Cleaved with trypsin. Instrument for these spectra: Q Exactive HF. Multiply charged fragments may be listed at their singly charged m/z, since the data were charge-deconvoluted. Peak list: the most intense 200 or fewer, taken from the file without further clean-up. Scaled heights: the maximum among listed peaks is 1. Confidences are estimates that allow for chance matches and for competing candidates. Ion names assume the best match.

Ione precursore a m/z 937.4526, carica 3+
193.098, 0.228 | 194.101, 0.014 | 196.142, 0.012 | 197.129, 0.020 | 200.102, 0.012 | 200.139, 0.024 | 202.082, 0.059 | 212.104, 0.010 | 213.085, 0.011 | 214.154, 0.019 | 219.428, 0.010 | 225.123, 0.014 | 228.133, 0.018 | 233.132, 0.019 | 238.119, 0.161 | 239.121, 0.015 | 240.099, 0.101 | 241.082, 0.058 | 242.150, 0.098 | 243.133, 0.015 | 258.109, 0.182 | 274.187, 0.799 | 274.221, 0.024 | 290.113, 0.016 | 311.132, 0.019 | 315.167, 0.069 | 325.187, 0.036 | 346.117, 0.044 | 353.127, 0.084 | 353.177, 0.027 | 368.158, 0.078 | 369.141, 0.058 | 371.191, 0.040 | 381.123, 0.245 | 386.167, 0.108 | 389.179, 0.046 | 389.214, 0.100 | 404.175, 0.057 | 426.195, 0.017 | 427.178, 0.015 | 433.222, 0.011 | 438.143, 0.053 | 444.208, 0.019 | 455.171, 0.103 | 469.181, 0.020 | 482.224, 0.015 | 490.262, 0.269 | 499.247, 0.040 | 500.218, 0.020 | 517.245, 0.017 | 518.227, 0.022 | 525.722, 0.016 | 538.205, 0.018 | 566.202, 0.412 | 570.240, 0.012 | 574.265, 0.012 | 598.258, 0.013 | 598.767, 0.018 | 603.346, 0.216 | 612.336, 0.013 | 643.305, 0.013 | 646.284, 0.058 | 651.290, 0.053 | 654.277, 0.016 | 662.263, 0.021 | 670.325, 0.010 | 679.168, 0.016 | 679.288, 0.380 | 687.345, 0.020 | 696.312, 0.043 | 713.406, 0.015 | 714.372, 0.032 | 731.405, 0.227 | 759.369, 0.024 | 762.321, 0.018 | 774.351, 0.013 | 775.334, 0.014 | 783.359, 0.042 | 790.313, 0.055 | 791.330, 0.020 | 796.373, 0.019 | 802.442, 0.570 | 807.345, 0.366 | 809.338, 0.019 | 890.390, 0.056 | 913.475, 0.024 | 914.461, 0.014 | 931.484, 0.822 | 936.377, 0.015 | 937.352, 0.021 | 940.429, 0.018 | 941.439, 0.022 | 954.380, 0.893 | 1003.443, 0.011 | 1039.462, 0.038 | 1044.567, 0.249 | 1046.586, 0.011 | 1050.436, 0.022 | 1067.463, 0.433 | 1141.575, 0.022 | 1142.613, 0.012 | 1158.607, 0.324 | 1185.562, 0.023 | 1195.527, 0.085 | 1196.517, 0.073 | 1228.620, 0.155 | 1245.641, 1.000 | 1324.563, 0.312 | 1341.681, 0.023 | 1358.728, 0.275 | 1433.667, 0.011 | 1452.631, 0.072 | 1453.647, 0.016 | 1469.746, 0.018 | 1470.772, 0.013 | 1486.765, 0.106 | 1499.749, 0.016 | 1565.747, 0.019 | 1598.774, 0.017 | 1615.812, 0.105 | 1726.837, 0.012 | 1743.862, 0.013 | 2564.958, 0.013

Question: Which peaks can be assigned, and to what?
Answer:
  1245.641 y11
  954.380 b7
  931.484 y8
  274.187 y2
  802.442 y7
  1067.463 b8
  566.202 b4
  679.288 b5
  807.345 b6
  1158.607 y10
  1324.563 b10
  1358.728 y12
  490.262 y4
  1044.567 y9
  381.123 b2
  193.098 a1
  731.405 y6
  603.346 y5
  258.109 int(QE)
  1228.620 y11-NH3
  386.167 int(QEQ)
  240.099 int(QE-H2O)
  389.214 y3
  242.150 int(QL)
  1195.527 b9
  353.127 a2
  368.158 int(QEQ-H2O)
  1452.631 b11
  315.167 int(ISN)
  202.082 int(SN)
  790.313 b6-NH3
  438.143 b3
  651.290 a5
  346.117 int(C[+57.0215]GQ)
  371.191 int(IQE)
  499.247 int(IQEQ)
  714.372 y6-NH3
  913.475 y8-H2O
  200.139 int(NL-CO)
  1050.436 b8-NH3
  1141.575 y10-NH3
  518.227 int(M[+15.9949]IQE)
  662.263 b5-NH3
  444.208 int(SNLE)
  214.154 int(QL-CO)
  538.205 a4
  1469.746 y13-NH3
  228.133 int(NL)
  517.245 int(QLQM[+15.9949])
  243.133 int(LE)
  194.101 a1 isotope
  914.461 y8-NH3
  225.123 int(LE-H2O)
  200.102 int(AQ)

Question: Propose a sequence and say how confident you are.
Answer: [+57.0215]-YC[+57.0215]GQLQM[+15.9949]IQEQISNLEAQITDVR (0.90)

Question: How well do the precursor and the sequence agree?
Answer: The m/z calculates to 937.4531, so the error is -0.5 ppm.

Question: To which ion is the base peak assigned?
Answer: m/z: 1245.641 | Ion: y11 | Description: the last 11 residues (SNLEAQITDVR), charge 1+

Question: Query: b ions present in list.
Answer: b2, b3, b4, b5, b6, b7, b8, b9, b10 and b11.